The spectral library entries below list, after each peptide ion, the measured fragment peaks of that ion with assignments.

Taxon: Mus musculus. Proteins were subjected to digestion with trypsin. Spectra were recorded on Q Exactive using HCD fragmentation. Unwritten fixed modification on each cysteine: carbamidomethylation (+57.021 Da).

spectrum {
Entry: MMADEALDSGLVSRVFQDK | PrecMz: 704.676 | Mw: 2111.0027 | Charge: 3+
#m/e	Abund	assignment
147.113	99	y1
155.118	57
165.015	38
183.113	49
187.072	93	internal-AD
187.090	629	y3-17^2+
190.072	103
200.140	364
201.087	38	internal-EA
228.135	90
235.094	564	a2
245.078	84	b2-18
249.160	59
262.140	104	y2
263.089	326	b2
270.145	38
301.188	70
316.115	151	b3-18
318.113	55	internal-MAD
334.126	101	b3
372.189	47	y3-18
373.173	41	y3-17
387.151	104	internal-ADEA
390.199	42	y3
398.240	341
469.274	55
537.268	63	y4
571.284	75
618.343	192	y11^2+
665.680	89
675.855	178	y12^2+
686.312	44
687.339	64
718.298	71
720.032	59
732.397	230	y13^2+
741.725	47
767.916	328	y14^2+
795.751	59
819.351	45
823.430	87	y15-18^2+
832.438	263	y15^2+
870.467	46
879.471	111	y7
889.951	377	y16^2+
906.379	90
916.466	62	y17-18^2+
925.469	999	y17^2+
937.514	47
962.481	37
978.542	98	y8
983.580	48
990.989	274	y18^2+
998.014	89
1079.550	67
1082.611	37
1089.563	44
1131.535	49
1148.646	80	y10
1193.119	37
1235.678	143	y11
1309.746	42
1350.705	138	y12
1463.789	43	y13
}
Certainty: very high

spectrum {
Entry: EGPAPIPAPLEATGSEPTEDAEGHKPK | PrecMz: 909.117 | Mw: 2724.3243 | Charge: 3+
#m/e	Abund	assignment
187.108	33
211.145	65	internal-PI
229.007	22
244.166	49	y2
266.114	222	b3-18
266.149	24	internal-PAP
284.125	103	b3
309.156	90
327.167	110	a4
337.151	155	b4-18
340.189	38	internal-PLE
351.239	35
355.162	86	b4
372.261	27	y3
379.235	69	internal-PAPI
423.224	30
434.205	81	b5-18
452.214	32	b5
508.277	32	internal-PAPLE
519.296	71
537.305	36	a6
547.290	56	b6-18
565.300	94	b6
566.336	31	y5
579.313	32	internal-PAPLEA
604.802	60	y11^2+
633.656	19
664.988	53
704.851	21
721.022	67
733.391	12	b8
766.422	48	y7
791.401	21
847.087	24
875.911	21
881.443	30	y8
891.911	19	y17^2+
892.421	63
892.668	24
904.158	20
935.447	11
953.459	39
959.446	47
965.431	24
987.973	38	y19-18^2+
996.980	243	y19^2+
1032.506	48	y20^2+
1064.515	28
1072.024	100	y21-18^2+
1081.027	999	y21^2+
1137.573	61	y22^2+
1138.060	42
1177.093	22	y23-18^2+
1186.099	410	y23^2+
1208.594	166	y11
1221.610	24	y24^2+
1222.091	14
1337.635	23	y12
1424.677	12	y13
1481.682	57	y14
1582.743	43	y15
1653.760	34	y16
1992.949	22	y19
1993.978	12
}
Certainty: very high

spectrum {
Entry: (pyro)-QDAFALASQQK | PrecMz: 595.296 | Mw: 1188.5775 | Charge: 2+
#m/e	Abund	assignment
82.825	22
84.045	43	a1
84.082	37	immonium K-17
86.097	110	immonium L/I
89.072	15
101.072	56	immonium Q
102.055	16
103.055	21
110.072	58
120.081	999	immonium F
129.103	45	y1-18
130.087	38	y1-17
136.076	36
143.118	26
147.113	67	y1
155.082	15
157.134	27	internal-AL-28
183.113	27
185.128	26	internal-AL
191.118	58	internal-AF-28
200.103	41
201.123	55
216.099	24	internal-SQ
219.113	42	internal-AF
229.118	20
240.098	18
257.125	25	internal-QQ
257.161	46	y2-18
258.145	63	y2-17
269.124	13	internal-ASQ-18
270.108	18	a3
275.172	78	y2
287.136	13	internal-ASQ
298.104	56	b3
311.135	18
344.158	21	internal-SQQ
369.178	14
385.221	38	y3-18
386.204	53	y3-17
399.165	45
400.160	13
403.231	33	y3
412.231	14
415.195	18	internal-ASQQ
417.178	271	a4
445.172	552	b4
473.236	24	y4-17
483.268	35
488.214	17	a5
490.263	270	y4
516.210	345	b5
528.277	13
543.288	34	y5-18
544.276	34	y5-17
561.300	560	y5
629.293	43	b6
656.374	15	y6-18
657.359	25	y6-17
674.384	395	y6
728.395	20	y7-17
745.421	343	y7
824.931	23
892.488	13	y8
940.518	13
}
Certainty: very high